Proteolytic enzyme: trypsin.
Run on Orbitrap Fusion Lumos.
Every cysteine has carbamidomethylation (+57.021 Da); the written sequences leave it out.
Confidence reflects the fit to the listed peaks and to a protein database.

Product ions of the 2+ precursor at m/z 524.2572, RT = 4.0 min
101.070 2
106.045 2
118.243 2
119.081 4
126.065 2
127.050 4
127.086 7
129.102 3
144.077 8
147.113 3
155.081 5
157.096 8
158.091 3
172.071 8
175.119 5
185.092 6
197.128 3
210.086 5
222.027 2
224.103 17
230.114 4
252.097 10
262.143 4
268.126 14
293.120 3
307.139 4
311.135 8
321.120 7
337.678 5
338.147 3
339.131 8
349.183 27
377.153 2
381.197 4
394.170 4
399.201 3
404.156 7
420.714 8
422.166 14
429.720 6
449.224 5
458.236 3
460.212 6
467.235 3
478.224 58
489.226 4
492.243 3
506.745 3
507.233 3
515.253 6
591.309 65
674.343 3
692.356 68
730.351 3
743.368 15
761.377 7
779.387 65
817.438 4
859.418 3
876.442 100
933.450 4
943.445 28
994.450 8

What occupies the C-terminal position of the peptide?
R, that is, arginine.

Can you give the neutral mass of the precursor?
1046.500 Da, found by subtracting 1.00728 from the m/z and multiplying the difference by 2.

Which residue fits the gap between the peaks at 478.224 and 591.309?
The interval measures 113.085 and matches leucine or isoleucine (L/I), residue mass 113.084.

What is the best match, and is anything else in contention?
1. NGPSTLESSR | very strong

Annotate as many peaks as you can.
127.086: int. GP-CO; 144.077: a2; 155.081: int. GP; 157.096: int. PS-CO; 158.091: y1-NH3; 172.071: b2; 175.119: y1; 185.092: int. PS; 252.097: b3-NH3; 337.678: y6-H2O 2+; 338.147: b4-H2O; 339.131: b4-NH3; 349.183: y3; 429.720: y8-H2O 2+; 460.212: y4-H2O; 467.235: y9 2+; 478.224: y4; 515.253: prec-H2O 2+; 591.309: y5; 674.343: y6-H2O; 692.356: y6; 761.377: y7-H2O; 779.387: y7; 859.418: y8-NH3; 876.442: y8

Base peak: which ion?
m/z 876.442 corresponds to y8, i.e. the last 8 residues (PSTLESSR), charge 1+.

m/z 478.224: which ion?
The peak at m/z 478.224 is the ion y4, which here means the last 4 residues (ESSR), charge 1+.

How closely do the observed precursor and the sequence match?
The calculated m/z equals 524.2569; accordingly, the error equals +0.6 ppm.